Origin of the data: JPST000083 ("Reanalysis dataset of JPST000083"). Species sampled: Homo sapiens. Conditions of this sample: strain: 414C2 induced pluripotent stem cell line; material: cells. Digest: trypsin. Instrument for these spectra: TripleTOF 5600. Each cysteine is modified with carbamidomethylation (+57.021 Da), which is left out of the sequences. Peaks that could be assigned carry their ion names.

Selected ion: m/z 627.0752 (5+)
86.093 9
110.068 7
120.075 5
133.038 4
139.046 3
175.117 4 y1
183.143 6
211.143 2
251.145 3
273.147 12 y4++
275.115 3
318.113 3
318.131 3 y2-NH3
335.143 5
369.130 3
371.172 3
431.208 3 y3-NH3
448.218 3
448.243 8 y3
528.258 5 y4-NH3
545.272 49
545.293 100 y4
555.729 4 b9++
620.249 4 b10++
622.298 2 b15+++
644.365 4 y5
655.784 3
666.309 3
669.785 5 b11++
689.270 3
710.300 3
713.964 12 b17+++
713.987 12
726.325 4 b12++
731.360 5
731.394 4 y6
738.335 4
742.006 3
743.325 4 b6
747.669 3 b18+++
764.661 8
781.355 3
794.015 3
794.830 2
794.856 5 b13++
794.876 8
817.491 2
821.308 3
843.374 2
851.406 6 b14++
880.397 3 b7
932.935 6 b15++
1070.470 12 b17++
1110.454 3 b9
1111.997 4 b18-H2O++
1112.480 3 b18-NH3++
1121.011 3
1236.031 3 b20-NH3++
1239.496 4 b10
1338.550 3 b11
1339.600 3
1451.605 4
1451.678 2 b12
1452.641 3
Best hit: LGFCQHHDDEVLHLYCDTCSVPICR
Match confidence: 99%
Could also be: none close
PTMs: only the fixed ones | Chemical formula: C132H199N39O42S4 | Calculated monoisotopic mass: 3130.3518 Da | Error: -3.9 ppm | Explained intensity: 56% | Cleavages seen: 16 of 24 | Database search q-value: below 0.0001 | Organism: Homo sapiens | Neutral mass: 3130.340 Da